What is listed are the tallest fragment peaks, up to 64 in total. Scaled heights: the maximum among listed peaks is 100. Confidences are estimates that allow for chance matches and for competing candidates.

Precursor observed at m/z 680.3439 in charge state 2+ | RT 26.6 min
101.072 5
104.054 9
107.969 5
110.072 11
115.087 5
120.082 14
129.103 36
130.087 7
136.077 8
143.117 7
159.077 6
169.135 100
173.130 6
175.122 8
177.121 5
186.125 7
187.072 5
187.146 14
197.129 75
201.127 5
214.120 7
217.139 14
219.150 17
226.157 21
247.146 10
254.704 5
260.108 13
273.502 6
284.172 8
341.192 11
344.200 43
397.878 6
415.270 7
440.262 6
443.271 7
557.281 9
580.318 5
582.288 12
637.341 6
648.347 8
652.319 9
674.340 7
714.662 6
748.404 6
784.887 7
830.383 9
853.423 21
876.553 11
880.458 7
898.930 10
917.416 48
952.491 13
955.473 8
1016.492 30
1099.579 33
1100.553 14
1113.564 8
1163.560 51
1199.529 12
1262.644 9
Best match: PVFVSENM[Oxidation]VGHK
Certainty: 99%
PTMs: oxidation on M8 | Elemental formula: C60H94N16O18S | Calculated mass: 1358.6653 Da | Bonds covered: 8 of 11 | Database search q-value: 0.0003 | Specificity: one end was not made by the enzyme | Residues whose order the peaks leave open: E6-M8, H11-K12
Fragment annotation: Imm-M = 104.054 | Imm-H = 110.072 | Imm-F = 120.082 | y1-H2O = 129.103 | y1-NH3 = 130.087 | a2 = 169.135 | b2 = 197.129 | int(VF-CO) = 219.150 | int(VF) = 247.146 | y2 = 284.172 | y3 = 341.192 | b3 = 344.200 | a4 = 415.270 | y4 = 440.262 | b4 = 443.271 | y10^2+ = 582.288 | y6-CH4SO = 637.341 | precursor-CH4SO^2+ = 648.347 | y7 = 830.383 | y8-CH4SO = 853.423 | y8 = 917.416 | y9-CH4SO = 952.491 | y9 = 1016.492 | y10 = 1163.560 | y11 = 1262.644

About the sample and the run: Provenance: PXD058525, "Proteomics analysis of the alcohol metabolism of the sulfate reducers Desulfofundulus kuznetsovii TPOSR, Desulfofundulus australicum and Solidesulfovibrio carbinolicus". Digestion: trypsin. Fragment spectra were generated by HCD and measured on Orbitrap Exploris 480.